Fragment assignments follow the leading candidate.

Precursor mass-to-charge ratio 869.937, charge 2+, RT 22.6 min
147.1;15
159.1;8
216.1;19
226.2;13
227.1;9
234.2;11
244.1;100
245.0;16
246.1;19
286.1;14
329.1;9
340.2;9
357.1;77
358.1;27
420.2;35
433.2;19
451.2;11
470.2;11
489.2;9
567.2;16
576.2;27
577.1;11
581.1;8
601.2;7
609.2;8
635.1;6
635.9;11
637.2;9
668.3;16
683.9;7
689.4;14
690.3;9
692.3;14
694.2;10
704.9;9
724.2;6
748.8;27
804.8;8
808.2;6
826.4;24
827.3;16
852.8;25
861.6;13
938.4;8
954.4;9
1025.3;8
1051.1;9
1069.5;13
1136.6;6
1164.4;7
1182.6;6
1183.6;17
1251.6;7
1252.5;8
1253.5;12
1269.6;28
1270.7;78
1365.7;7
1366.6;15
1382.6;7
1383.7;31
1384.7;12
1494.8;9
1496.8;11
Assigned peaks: 147.1 (y1), 216.1 (a2), 226.2 (b2-H2O), 244.1 (b2), 246.1 (y2), 329.1 (a3), 340.2 (b3-NH3), 357.1 (b3), 358.1 (b3 isotope), 470.2 (b4), 489.2 (y4), 576.2 (y5), 577.1 (y5 isotope), 635.1 (y11^2+), 689.4 (y6), 692.3 (y12^2+), 748.8 (y13^2+), 826.4 (y7), 827.3 (y7 isotope), 954.4 (y8), 1182.6 (y10), 1251.6 (y11-H2O), 1252.5 (y11-NH3), 1269.6 (y11), 1365.7 (y12-NH3), 1382.6 (y12)
Proposed sequence: NELLSNNQHLSNEVK
Assignment confidence: high
Modified residues: none | Elemental formula: C72H119N23O27 | Matched intensity: 49% | From protein: Centromere-associated protein E (CENPE, Q02224) | Location: 2571-2585 | Taxon: Homo sapiens | Measured neutral mass: 1737.859 Da | Residues whose order the peaks leave open: N1-E2, N12-E13

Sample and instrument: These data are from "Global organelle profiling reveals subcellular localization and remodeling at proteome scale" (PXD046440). Species listed for the study: Homo sapiens and Human coronavirus OC43. The proteins were cleaved with trypsin. Spectra were recorded on Orbitrap Fusion Lumos using HCD fragmentation. Fragments were measured at unit resolution, so match them within 0.5 m/z.